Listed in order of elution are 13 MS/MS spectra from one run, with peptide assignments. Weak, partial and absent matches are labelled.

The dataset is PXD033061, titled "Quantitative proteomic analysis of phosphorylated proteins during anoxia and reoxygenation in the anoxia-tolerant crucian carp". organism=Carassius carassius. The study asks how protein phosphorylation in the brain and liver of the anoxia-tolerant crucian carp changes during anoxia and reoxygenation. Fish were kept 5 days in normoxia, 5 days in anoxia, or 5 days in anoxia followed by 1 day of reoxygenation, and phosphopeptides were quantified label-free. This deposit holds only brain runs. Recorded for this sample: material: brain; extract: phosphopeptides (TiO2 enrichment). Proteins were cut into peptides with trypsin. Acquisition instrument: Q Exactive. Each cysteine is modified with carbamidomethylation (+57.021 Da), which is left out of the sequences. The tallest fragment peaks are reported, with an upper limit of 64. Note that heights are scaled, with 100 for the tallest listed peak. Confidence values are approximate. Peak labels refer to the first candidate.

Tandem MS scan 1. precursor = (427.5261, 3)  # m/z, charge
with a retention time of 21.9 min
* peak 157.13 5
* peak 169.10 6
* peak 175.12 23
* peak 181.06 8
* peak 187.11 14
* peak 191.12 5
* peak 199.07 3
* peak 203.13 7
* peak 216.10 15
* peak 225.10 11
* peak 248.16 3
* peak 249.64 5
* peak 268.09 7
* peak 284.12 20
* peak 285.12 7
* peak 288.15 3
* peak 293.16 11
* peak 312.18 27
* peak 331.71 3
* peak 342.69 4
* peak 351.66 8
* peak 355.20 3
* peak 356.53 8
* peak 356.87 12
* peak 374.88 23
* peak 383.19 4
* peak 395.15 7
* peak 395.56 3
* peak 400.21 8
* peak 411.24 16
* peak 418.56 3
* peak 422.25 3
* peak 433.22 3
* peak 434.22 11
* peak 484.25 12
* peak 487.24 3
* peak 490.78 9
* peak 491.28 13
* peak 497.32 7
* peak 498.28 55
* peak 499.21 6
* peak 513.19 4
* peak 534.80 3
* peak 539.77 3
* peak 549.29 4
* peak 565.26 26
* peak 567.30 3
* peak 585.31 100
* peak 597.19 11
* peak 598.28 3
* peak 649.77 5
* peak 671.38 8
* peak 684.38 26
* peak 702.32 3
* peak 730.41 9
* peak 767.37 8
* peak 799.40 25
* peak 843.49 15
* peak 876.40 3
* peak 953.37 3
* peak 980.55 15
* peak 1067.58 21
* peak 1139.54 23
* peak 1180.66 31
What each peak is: 585.31 y_5+ | 498.28 y_4+ | 312.18 y_2+ | 684.38 y_6+ | 799.40 y_7+ | 175.12 y_1+ | 411.24 y_3+ | 216.10 b_2+ | 187.11 internal-VS | 484.25 y_9-H3PO4++ | 293.16 y_5++ | 597.19 b_5+ | 400.21 y_7++ | 285.12 b_3-H3PO4+ | 169.10 internal-VS-H2O | 499.21 b_5-H3PO4+ | 249.64 y_4++ | 342.69 y_6++ | 567.30 y_5-H2O+ | 598.28 b_6-H3PO4+ | 199.07 b_2-NH3+
Leading candidate: SQS[+79.9663]VDVSSVHR
Estimated probability: 99%
Calculated monoisotopic mass: 1279.5558 Da
Bond coverage: 8 of 10
From protein: Calcium/calmodulin-dependent protein kinase 1Db isoform X1 (camk1db, A0A6P6JHF5)

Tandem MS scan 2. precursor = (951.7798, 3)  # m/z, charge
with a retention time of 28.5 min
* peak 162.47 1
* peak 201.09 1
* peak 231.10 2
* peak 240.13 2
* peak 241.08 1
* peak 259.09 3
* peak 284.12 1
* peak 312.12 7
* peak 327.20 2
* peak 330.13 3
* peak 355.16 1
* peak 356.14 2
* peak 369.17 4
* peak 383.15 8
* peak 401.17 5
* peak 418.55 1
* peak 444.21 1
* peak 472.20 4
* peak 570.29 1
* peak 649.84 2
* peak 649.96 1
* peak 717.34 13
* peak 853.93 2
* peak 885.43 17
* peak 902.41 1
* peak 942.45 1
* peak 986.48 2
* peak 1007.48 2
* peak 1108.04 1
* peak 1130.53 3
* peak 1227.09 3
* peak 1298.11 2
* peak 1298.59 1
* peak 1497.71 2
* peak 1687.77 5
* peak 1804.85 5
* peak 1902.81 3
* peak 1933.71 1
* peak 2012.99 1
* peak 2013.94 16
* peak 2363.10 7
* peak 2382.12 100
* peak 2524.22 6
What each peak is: 2382.12 y_23+ | 885.43 y_8+ | 2013.94 y_19+ | 717.34 y_6+ | 383.15 b_4-H2O+ | 312.12 b_3-H2O+ | 2524.22 y_25+ | 1687.77 y_16+ | 401.17 b_4+ | 369.17 internal-PAAE | 472.20 b_5+ | 1227.09 y_24++ | 330.13 b_3+ | 259.09 b_2+ | 1130.53 y_11+ | 327.20 internal-PTK | 231.10 a_2+ | 240.13 internal-AAP | 1007.48 y_19++ | 1298.11 y_26++ | 986.48 y_9+ | 444.21 a_5+ | 201.09 internal-EA | 570.29 internal-PSEQK | 241.08 b_2-H2O+
Leading candidate: EEAAAPAAEPTKPTEETGSTPAPSEQKE
Estimated probability: 90%
Calculated monoisotopic mass: 2852.3200 Da
Bond coverage: 10 of 27
From protein: MARCKS-related protein 1-B (marcksl1b, A0A6P6NW09)

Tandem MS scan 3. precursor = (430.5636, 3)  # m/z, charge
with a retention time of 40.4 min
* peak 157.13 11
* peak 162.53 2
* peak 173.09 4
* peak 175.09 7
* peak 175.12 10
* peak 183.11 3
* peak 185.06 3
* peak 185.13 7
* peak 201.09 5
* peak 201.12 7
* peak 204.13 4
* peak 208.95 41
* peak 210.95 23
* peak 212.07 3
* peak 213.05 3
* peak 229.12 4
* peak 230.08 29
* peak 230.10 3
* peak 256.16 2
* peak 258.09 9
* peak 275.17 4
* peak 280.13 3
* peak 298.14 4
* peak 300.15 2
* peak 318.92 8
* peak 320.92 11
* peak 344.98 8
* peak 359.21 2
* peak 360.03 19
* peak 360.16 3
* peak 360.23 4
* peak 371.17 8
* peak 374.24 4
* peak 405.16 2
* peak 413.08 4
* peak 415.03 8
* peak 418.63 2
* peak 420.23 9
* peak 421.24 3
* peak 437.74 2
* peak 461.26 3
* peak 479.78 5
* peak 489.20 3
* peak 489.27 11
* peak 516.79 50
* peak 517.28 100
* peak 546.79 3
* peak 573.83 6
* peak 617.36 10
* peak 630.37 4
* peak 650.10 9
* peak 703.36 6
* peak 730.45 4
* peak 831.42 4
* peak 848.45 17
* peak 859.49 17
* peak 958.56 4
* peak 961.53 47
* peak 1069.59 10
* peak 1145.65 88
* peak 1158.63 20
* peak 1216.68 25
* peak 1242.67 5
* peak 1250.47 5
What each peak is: 1158.63 y_11+ | 859.49 y_8+ | 489.27 y_5+ | 1069.59 y_10-H2O+ | 617.36 y_6+ | 175.09 a_2+ | 479.78 y_9++ | 958.56 y_9+ | 204.13 y_2+ | 374.24 y_4+ | 730.45 y_7+ | 275.17 y_3+ | 421.24 y_8-H2O++
Leading candidate: MAEVELKDVAGK
Estimated probability: 90%
Calculated monoisotopic mass: 1288.6697 Da
Bond coverage: 9 of 11

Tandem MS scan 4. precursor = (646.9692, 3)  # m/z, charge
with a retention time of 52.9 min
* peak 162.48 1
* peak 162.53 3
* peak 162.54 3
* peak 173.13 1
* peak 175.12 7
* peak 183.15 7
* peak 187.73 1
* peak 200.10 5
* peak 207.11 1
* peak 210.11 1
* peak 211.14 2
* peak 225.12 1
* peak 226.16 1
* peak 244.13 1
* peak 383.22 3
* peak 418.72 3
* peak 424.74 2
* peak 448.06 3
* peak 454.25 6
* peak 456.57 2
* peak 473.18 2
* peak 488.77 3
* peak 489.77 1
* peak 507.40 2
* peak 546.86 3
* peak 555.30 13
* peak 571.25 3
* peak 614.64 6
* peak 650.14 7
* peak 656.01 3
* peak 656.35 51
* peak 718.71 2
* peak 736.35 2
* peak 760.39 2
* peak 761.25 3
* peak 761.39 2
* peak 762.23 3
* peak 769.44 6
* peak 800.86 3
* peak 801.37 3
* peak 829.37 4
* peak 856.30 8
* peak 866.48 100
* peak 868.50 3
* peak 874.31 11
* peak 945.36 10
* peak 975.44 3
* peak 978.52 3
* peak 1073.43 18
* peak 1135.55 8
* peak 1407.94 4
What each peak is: 866.48 y_8+ | 656.35 y_6+ | 1073.43 b_9+ | 555.30 y_5+ | 874.31 b_7+ | 945.36 b_8+ | 856.30 b_7-H2O+ | 175.12 y_1+ | 183.15 internal-PL-CO | 769.44 y_7+ | 454.25 y_4+ | 200.10 internal-AQ | 761.25 b_6+ | 975.44 b_9-H3PO4+ | 488.77 y_9-H2O++ | 383.22 y_3+ | 424.74 y_8-H2O++ | 211.14 internal-PL | 473.18 b_8++ | 244.13 internal-TAA
Leading candidate: KS[+79.9663]SMCSLAQPLTTAAHR
Estimated probability: 60%
Also possible: KSS[+79.9663]MCSLAQPLTTAAHR - 30%; KSSMCS[+79.9663]LAQPLTTAAHR - 10%
Localization is not certain.
From protein: MTSS1-like protein isoform X3 (mtss1lb, A0A6P6PRI0)

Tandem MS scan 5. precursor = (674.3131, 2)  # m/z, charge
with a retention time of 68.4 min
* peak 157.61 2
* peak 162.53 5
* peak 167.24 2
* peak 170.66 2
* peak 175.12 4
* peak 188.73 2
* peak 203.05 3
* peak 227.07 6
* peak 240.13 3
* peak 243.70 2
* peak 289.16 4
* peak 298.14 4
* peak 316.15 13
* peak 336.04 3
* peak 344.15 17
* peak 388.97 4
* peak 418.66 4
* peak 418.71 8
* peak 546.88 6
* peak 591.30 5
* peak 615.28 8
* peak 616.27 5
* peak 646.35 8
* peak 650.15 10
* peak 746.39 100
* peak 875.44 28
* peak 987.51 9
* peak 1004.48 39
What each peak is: 746.39 y_6+ | 1004.48 y_8+ | 875.44 y_7+ | 344.15 b_3+ | 316.15 a_3+ | 227.07 b_2-H2O+ | 175.12 y_1+
Leading candidate: [+42.0106]-SDVEEPQFQAR
Estimated probability: 90%
Calculated monoisotopic mass: 1346.6103 Da
Bond coverage: 4 of 10
From protein: Transformer-2 protein homolog alpha (LOC113120077, A0A6P6RJX7)

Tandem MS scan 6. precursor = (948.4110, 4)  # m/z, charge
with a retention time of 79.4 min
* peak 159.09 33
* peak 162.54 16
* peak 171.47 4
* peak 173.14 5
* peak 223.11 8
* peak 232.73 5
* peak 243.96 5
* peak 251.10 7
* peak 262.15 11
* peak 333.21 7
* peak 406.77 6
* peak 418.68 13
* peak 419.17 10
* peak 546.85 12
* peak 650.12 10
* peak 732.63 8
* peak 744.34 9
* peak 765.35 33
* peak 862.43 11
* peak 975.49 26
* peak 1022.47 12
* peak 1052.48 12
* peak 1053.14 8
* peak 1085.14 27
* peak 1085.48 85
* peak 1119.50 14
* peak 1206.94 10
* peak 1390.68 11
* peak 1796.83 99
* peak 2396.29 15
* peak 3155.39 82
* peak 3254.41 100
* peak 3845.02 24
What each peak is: 1085.48 y_29+++ isotope | 3155.39 y_29-H3PO4+ | 765.35 y_6+ | 159.09 immonium W | 1085.14 y_29+++ | 975.49 y_8+ | 862.43 y_16++ | 1390.68 y_13+ | 262.15 y_2+ | 419.17 b_3-H2O+ | 223.11 a_2+ | 251.10 b_2+
Leading candidate: YSWTPDTVDHSHNTVCS[+79.9663]PVHSGPSSPLPQYDSR
Estimated probability: 35%
Also possible: YSWT[+79.9663]PDTVDHSHNTVCSPVHSGPSSPLPQYDSR - 10%; YSWTPDTVDHS[+79.9663]HNTVCSPVHSGPSSPLPQYDSR - 5%; something unlisted - 50%
Localization is not certain.

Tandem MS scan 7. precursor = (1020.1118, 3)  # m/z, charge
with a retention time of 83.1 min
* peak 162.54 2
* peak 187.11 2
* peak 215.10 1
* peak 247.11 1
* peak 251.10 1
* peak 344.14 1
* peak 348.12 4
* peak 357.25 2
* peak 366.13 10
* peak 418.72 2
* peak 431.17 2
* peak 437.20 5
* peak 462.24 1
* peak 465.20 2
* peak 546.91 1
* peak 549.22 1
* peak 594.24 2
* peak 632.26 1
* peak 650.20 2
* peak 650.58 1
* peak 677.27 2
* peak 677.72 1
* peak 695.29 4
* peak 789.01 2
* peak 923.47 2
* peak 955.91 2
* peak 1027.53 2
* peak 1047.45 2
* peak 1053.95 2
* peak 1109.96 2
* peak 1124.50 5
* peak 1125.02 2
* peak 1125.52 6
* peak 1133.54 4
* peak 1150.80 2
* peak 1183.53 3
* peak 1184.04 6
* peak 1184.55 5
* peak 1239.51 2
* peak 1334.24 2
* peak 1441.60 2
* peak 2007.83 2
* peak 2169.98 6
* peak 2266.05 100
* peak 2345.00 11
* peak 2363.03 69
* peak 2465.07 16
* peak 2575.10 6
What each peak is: 2266.05 y_22-H3PO4+ | 2465.07 y_23+ | 366.13 b_3+ | 1125.52 y_10+ | 437.20 a_4+ | 348.12 b_3-H2O+ | 695.29 b_6+ | 1133.54 y_22-H3PO4++ | 923.47 y_8+ | 465.20 b_4+ | 677.27 b_6-H2O+ | 418.72 y_7++ | 431.17 internal-SDVE | 955.91 y_17++ | 187.11 internal-DV-CO | 594.24 b_5+ | 357.25 y_3+ | 344.14 internal-DVE | 215.10 internal-DV | 462.24 y_8++ | 251.10 b_2+
Leading candidate: YSDVETPPSATGYSYAEDSDSGVRS[+79.9663]PLK
Estimated probability: 85%
Also possible: something unlisted - 15%
Calculated monoisotopic mass: 3057.3128 Da
Bond coverage: 10 of 27
From protein: Alpha-adducin (LOC113080775, A0A6P6NI14)

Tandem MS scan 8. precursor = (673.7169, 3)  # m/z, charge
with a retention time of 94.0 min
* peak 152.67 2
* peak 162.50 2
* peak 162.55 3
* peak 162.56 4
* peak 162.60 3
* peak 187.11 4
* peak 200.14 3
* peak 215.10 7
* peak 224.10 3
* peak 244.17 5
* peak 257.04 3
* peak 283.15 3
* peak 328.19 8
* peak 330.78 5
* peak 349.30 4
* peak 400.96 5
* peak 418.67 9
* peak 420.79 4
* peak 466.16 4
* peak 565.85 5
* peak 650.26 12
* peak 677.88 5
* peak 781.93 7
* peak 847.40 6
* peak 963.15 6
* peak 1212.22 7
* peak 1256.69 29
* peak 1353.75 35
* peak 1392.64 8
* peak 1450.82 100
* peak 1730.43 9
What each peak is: 1450.82 y_13+ | 1353.75 y_12+ | 1256.69 y_11+ | 328.19 b_3+ | 215.10 b_2+ | 187.11 a_2+
Leading candidate: DVIIQPPPPPPLRPPTER
Estimated probability: 90%
Calculated monoisotopic mass: 2018.1313 Da
Bond coverage: 5 of 17
From protein: Striatin-interacting protein 1 homolog isoform X1 (LOC113058275, A0A6P6LB97)

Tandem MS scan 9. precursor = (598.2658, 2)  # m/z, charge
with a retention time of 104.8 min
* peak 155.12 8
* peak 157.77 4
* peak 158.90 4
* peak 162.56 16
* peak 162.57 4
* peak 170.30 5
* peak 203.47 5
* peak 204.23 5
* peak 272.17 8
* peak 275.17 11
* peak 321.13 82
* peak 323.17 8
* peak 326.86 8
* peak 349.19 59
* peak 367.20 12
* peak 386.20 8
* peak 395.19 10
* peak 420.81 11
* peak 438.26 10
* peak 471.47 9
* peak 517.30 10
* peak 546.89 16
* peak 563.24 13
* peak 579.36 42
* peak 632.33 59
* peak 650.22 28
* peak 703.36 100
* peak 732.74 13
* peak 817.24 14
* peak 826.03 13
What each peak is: 703.36 y_6+ | 632.33 y_5+ | 275.17 y_2+ | 517.30 y_4+ | 395.19 b_4-H3PO4+ | 386.20 y_3-H2O+
Leading candidate: [-17.0265]-QTS[+79.9663]LADLEQK
Estimated probability: 45%
Also possible: [-17.0265]-QT[+79.9663]SLADLEQK - 40%
Localization is not certain.

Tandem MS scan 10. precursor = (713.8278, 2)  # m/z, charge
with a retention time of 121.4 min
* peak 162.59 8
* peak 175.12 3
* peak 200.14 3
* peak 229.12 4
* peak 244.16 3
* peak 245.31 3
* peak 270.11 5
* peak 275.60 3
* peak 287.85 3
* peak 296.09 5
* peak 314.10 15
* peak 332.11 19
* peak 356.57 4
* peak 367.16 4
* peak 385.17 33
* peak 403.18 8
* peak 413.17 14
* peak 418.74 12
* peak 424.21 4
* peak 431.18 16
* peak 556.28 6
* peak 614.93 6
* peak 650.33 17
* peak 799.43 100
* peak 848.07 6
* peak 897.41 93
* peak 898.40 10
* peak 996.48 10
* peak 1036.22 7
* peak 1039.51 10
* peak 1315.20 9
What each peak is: 799.43 y_7-H3PO4+ | 897.41 y_7+ | 332.11 b_3+ | 431.18 b_4+ | 314.10 b_3-H2O+ | 413.17 b_4-H2O+ | 996.48 y_8+ | 403.18 a_4+ | 244.16 y_2+
Leading candidate: ESDVVPFLES[+79.9663]PK
Estimated probability: 90%
Calculated monoisotopic mass: 1425.6429 Da
Bond coverage: 4 of 11

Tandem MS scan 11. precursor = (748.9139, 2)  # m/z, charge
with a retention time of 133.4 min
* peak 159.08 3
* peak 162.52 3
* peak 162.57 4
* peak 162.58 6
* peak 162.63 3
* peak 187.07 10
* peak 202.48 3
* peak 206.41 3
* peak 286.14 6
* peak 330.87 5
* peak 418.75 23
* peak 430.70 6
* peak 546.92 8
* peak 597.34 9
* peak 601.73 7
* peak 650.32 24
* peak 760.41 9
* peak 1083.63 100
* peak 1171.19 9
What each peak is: 1083.63 y_9+ | 187.07 b_2+ | 597.34 y_10-H2O++ | 760.41 y_6+ | 286.14 b_3+ | 159.08 a_2+
Leading candidate: DAVQPIILEELEK
Estimated probability: 90%
Calculated monoisotopic mass: 1495.8134 Da
Bond coverage: 4 of 12
From protein: Renalase isoform X1 (rnls, A0A6P6QH72)

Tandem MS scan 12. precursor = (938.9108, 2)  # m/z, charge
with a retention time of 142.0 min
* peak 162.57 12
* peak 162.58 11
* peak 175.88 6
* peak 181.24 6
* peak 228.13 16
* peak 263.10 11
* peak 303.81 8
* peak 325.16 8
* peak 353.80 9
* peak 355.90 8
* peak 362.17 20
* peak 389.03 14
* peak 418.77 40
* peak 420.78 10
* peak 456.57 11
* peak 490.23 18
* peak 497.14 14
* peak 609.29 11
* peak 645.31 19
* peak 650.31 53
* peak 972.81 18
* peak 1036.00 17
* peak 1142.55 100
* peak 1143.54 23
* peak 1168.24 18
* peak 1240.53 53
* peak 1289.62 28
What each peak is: 1142.55 y_10-H3PO4+ | 1240.53 y_10+ | 1289.62 y_11-H3PO4+ | 362.17 b_3+ | 645.31 y_11-H3PO4++ | 490.23 b_4+ | 228.13 internal-VQ | 263.10 b_2+
Leading candidate: FDVQFPENGWIS[+79.9663]TEK
Estimated probability: 55%
Also possible: FDVQFPENGWIST[+79.9663]EK - 30%
Localization is not certain.
From protein: DnaJ homolog subfamily A member 2 (dnaja2b, A0A6P6RBV9)

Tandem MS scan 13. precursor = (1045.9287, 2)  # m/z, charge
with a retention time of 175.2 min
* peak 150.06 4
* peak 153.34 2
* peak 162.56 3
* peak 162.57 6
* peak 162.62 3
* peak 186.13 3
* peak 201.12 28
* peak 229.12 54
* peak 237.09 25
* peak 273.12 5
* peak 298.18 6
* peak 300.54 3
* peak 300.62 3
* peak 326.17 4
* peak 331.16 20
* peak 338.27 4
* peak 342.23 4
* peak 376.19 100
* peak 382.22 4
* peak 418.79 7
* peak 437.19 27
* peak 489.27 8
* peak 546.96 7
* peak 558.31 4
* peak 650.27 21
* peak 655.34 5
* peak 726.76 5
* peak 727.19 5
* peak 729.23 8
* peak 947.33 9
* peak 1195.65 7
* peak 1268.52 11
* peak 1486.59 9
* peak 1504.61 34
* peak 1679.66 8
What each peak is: 376.19 b_3+ | 229.12 b_2+ | 1504.61 y_14-H3PO4+ | 201.12 a_2+ | 237.09 y_2+ | 489.27 b_4+ | 298.18 internal-PLS | 150.06 y_1+
Leading candidate: DLFLPLSLEDDDS[+79.9663]QGESM
Estimated probability: 50%
Also possible: DLFLPLS[+79.9663]LEDDDSQGESM - 40%
Localization is not certain.
From protein: Neuronal migration protein doublecortin (LOC113084161, A0A6P6NNW3)